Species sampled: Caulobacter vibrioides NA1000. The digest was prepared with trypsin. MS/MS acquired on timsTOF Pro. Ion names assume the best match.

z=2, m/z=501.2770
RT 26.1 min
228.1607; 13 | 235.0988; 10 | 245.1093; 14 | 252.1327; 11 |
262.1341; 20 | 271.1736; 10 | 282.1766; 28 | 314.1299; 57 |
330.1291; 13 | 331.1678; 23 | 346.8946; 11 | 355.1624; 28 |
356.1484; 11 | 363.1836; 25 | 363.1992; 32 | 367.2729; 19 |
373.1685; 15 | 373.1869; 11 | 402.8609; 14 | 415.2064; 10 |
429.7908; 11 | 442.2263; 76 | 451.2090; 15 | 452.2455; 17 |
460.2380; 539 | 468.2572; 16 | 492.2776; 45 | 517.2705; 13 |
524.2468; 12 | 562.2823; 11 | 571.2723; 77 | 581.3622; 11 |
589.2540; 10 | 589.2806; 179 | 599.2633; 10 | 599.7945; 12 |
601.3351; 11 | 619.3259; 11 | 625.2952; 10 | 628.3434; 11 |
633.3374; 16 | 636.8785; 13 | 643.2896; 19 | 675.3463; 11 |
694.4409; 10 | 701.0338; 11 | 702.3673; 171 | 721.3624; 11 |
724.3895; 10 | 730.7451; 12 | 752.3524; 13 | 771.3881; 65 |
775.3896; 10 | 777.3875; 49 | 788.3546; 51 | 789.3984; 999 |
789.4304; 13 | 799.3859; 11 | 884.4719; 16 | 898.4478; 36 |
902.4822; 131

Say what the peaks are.
245.1093 (y2-NH3) | 282.1766 (b3-H2O) | 363.1836 (y3) | 442.2263 (y4-H2O) | 460.2380 (y4) | 492.2776 (precursor-H2O^2) | 571.2723 (y5-H2O) | 589.2806 (y5) | 702.3673 (y6) | 771.3881 (y7-H2O) | 789.3984 (y7) | 884.4719 (y8-H2O) | 902.4822 (y8)

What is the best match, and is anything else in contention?
VLSLEPTDK (99%)